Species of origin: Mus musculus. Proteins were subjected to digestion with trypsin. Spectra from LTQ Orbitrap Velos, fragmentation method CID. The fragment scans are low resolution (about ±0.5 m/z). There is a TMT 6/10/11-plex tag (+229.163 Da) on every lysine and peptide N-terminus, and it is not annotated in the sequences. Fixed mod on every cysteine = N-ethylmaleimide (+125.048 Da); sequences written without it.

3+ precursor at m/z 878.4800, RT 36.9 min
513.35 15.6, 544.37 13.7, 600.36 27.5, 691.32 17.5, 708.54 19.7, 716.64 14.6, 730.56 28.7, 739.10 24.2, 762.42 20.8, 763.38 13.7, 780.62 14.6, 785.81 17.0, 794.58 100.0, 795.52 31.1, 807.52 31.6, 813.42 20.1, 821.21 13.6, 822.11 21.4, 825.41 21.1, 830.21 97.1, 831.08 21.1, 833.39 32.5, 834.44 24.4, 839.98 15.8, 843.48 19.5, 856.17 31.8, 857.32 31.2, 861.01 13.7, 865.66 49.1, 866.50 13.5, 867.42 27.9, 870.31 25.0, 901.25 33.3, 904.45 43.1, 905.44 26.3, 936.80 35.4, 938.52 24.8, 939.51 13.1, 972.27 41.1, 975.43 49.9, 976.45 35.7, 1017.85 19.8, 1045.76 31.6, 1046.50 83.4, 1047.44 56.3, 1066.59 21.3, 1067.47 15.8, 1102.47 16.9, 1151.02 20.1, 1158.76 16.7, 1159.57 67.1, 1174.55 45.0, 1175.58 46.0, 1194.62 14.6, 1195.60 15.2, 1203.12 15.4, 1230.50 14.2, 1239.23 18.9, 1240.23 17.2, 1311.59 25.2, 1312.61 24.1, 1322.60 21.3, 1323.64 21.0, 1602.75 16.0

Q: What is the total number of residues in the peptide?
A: Residue count: 22.

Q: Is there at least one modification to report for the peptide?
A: No modifications to list.

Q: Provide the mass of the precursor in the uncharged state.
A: 2632.418 Da, from (m/z − 1.00728) × 3.

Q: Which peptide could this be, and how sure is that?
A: SPVSPQLQQQHQAAAAAFLQQR, probability 0.99

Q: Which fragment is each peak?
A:
513.35	b3
544.37	y4
600.36	b4
691.32	y5
730.56	b11++
762.42	y6
794.58	b12++
825.41	b6
830.21	b13++
833.39	y7
865.66	b14++
901.25	b15++
904.45	y8
905.44	y8 13C
936.80	b16++
938.52	b7
939.51	b7 13C
972.27	b17++
975.43	y9
976.45	y9 13C
1017.85	y18++
1045.76	b18++
1046.50	y10
1047.44	y10 13C
1066.59	b8
1067.47	b8 13C
1159.57	y21++
1174.55	y11
1194.62	b9
1230.50	b21++
1311.59	y12
1312.61	y12 13C
1322.60	b10
1323.64	b10 13C

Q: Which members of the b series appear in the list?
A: b3, b4, b6, b7, b8, b9, b10, b11, b12, b13, b14, b15, b16, b17, b18 and b21.

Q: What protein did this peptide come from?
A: Cytoplasmic polyadenylation element-binding protein 2 (Cpeb2, Q812E0), residues 21 to 42.

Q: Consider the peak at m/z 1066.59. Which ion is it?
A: m/z 1066.59, ion b8, the first 8 residues (SPVSPQLQ), charge 1+.